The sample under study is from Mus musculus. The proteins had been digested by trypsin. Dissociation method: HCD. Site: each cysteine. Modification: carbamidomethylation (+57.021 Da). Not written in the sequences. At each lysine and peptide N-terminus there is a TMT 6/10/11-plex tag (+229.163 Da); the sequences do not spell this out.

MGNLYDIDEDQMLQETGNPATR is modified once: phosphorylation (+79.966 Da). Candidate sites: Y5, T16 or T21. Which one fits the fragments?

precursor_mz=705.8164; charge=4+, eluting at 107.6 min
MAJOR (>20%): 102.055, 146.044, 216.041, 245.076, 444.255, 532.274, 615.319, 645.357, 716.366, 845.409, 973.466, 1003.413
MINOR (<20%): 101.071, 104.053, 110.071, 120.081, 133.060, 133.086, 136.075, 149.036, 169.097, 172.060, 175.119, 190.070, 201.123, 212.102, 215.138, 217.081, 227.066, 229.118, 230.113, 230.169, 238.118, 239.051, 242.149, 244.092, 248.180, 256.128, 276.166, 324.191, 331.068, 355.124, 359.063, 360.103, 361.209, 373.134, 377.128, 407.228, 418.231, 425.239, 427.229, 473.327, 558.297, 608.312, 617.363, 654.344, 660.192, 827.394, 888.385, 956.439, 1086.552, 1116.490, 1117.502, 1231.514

The site of modification is Y5; the peptide is MGNLY[+79.9663]DIDEDQMLQETGNPATR. Y5 accounts for y7 at 716.366, y8 at 845.409 and b6 at 1003.413, which T16 cannot do. The signal assigned to y4 at 444.255, y6 at 615.319 and b6 at 1003.413 is compatible with Y5 and not with T21.

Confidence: near certain, 99%
Peak labels:
101.07	imm. Q
102.06	imm. E
104.05	imm. M
136.08	imm. Y
169.10	internal PA
175.12	y1
201.12	internal DI-CO
212.10	internal NP
216.04	imm. Y(ph)
217.08	internal DE-CO
227.07	internal DE-H2O
229.12	internal DI
230.17	tag ion
242.15	internal LQ
244.09	internal DQ
245.08	internal DE
276.17	y2
331.07	internal Y[+79.9663]D-CO
355.12	internal EDQ-H2O
359.06	internal Y[+79.9663]D
360.10	internal DED
361.21	b1
373.13	internal EDQ
418.23	b2
427.23	y4-NH3
444.26	y4
532.27	b3
558.30	y5
615.32	y6
617.36	a4
645.36	b4
716.37	y7
827.39	y8-H2O
845.41	y8
888.39	b5
956.44	y9-NH3
973.47	y9
1003.41	b6
1086.55	y10
1116.49	b7
1117.50	b7 iso1
1231.51	b8